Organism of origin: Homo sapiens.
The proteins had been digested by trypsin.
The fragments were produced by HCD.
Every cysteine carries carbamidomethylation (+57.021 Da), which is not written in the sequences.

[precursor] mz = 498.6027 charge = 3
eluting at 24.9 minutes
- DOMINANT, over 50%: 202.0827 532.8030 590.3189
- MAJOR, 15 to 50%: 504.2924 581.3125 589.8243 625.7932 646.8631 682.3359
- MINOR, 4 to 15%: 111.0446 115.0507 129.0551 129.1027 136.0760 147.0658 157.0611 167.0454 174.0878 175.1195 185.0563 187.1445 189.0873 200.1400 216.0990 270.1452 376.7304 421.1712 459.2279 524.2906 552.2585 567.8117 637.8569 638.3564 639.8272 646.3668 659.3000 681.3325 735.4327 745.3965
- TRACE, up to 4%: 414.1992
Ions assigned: 175.12 -> y1 +R, 376.73 -> y6++, 504.29 -> y9++ +PGT, 532.80 -> y10++ +G, 590.32 -> y11++ +N[Deamidated], 646.86 -> y12++ +I, 202.08 -> b2 +SN, 735.43 -> y6-NH3, 524.29 -> y10-NH3++, 581.31 -> y11-H2O++, 637.86 -> y12-H2O++, 185.06 -> b2-NH3, 174.09 -> a2, 638.36 -> y12-H2O++ iso1
Matches: {"SNIN[Deamidated]GPGTPRPLNR": 0.90}
Precursor mass error: +7.8 ppm; Backbone bonds with an ion: 6 of 13; Organism: Homo sapiens; Stretches of unproven order: S1-N2, P6-T8, P9-N13